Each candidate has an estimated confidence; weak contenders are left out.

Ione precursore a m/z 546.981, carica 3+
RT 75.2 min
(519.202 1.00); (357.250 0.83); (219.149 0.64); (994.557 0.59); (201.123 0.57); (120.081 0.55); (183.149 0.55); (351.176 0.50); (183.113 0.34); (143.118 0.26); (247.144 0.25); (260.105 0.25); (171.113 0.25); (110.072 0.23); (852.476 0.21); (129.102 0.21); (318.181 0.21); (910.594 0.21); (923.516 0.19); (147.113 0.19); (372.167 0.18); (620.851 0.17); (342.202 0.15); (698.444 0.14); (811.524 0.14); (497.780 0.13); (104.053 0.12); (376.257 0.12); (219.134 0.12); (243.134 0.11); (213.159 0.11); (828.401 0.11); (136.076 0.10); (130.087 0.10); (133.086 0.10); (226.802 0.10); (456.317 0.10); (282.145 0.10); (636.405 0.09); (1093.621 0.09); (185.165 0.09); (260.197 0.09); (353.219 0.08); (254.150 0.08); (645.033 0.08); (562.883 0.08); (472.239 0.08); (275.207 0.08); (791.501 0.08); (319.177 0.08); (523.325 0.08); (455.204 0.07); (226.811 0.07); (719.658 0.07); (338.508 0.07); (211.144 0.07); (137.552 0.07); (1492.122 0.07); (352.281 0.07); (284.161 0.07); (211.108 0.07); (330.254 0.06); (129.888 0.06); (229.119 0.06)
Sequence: HSFM(ox)PIVLELVPLK (0.99)
Backbone bonds with an ion: 9 of 13
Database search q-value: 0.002
Precursor neutral mass: 1637.921 Da
Specificity: one end was not made by the enzyme
What each peak is: 519.202 is b4, 357.250 is y3, 120.081 is immonium F, 260.105 is b4(2+), 110.072 is immonium H, 129.102 is y1-18, 910.594 is y8, 147.113 is y1, 372.167 is b3, 342.202 is int VLE, 698.444 is y6, 811.524 is y7, 104.053 is immonium M, 828.401 is b7, 130.087 is y1-17, 456.317 is y4, 260.197 is y2, 455.204 is b4-64

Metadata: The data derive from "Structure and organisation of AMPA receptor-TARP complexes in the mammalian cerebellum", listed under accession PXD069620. The origin of the sample is Sus scrofa domesticus. Protease for the digest: trypsin. For these measurements the instrument was Q Exactive Plus and fragmentation was done by HCD.